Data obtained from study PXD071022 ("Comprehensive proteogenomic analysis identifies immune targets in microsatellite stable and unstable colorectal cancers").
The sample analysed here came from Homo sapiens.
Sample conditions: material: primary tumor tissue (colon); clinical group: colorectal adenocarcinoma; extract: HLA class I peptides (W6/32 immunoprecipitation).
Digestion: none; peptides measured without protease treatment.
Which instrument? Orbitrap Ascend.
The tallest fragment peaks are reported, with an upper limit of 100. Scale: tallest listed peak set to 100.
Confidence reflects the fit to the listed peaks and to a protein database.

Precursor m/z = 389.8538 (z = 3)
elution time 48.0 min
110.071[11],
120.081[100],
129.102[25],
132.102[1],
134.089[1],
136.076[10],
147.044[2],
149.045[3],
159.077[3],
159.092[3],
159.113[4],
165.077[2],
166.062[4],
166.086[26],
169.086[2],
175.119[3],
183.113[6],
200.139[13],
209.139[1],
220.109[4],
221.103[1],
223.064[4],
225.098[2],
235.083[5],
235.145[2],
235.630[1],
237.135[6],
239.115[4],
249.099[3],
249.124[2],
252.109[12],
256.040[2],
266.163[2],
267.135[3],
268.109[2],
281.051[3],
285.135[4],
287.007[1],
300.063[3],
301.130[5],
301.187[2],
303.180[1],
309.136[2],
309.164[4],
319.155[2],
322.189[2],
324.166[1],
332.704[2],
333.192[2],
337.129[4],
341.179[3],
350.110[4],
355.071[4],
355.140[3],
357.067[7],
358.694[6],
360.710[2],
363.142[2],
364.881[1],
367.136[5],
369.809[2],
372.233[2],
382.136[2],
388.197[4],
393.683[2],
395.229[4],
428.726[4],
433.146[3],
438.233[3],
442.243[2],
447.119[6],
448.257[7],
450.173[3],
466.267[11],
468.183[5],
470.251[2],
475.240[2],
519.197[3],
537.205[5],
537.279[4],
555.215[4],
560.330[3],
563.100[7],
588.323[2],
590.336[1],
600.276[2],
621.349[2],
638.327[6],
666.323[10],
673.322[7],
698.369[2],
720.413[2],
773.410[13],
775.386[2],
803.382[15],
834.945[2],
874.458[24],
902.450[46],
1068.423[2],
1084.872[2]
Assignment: NHDTSFAKTF (almost certain, 99%)
Modified residues: none; Molecular formula: C52H74N14O17; Theoretical neutral mass: 1166.5356 Da; Precursor mass error: +3.4 ppm; Matched intensity: 36%; Precursor neutral mass: 1166.540 Da
Peak identities:
- 110.07: Imm-H
- 120.08: Imm-F
- 166.09: y1
- 235.08: b2-NH3
- 249.12: y2-H2O
- 252.11: b2
- 267.14: y2
- 301.19: internal AKT
- 350.11: b3-NH3
- 367.14: b3
- 395.23: y3
- 448.26: y4-H2O
- 450.17: b4-H2O
- 466.27: y4
- 468.18: b4
- 537.21: b5-H2O
- 555.22: b5